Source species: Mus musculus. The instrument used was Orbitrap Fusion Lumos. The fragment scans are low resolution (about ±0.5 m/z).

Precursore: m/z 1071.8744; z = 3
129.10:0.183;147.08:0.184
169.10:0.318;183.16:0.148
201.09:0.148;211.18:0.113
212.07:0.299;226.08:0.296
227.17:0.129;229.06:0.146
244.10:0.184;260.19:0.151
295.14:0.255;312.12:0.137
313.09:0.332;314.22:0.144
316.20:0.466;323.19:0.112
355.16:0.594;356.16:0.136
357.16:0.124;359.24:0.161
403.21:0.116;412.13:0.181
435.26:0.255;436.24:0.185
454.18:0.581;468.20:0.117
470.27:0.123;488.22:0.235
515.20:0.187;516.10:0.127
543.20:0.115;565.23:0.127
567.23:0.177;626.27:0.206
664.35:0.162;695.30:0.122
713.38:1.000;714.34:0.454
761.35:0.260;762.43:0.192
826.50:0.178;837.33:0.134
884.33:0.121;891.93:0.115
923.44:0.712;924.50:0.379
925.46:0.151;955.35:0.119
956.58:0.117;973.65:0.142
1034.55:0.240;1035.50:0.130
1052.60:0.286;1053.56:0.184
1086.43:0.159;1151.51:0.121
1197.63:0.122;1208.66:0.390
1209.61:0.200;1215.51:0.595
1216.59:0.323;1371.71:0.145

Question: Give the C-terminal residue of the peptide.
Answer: Lysine, symbol K.

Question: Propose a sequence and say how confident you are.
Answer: KDEGLTNGGTLEPAM[Oxidation]PNTYGVEPLPQEVLK
ID confidence: firm, 99%
Competing matches: none

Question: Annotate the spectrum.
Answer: [(129.10, "y1-H2O"), (147.08, "y1"), (226.08, "b2-H2O"), (244.10, "b2"), (260.19, "y2"), (355.16, "b3-H2O"), (356.16, "b3-H2O M+1"), (359.24, "y3"), (412.13, "b4-H2O"), (470.27, "y4-H2O"), (488.22, "y4"), (515.20, "a5"), (543.20, "b5"), (626.27, "b6-H2O"), (713.38, "y6"), (714.34, "y6 M+1"), (826.50, "y7"), (923.44, "y8"), (924.50, "y8 M+1"), (955.35, "b10-H2O"), (1034.55, "y9-H2O"), (1052.60, "y9"), (1053.56, "y9 M+1"), (1086.43, "b11"), (1151.51, "y10"), (1208.66, "y11"), (1209.61, "y11 M+1"), (1215.51, "b12"), (1216.59, "b12 M+1"), (1371.71, "y12")]

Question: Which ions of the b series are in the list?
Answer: b2, b5, b11 and b12.

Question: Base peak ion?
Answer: Peak at m/z 713.38, assigned y6: the last 6 residues (PQEVLK), charge 1+.

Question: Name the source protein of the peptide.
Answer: DNA replication licensing factor MCM2 (Mcm2, P97310), residues 692 to 721.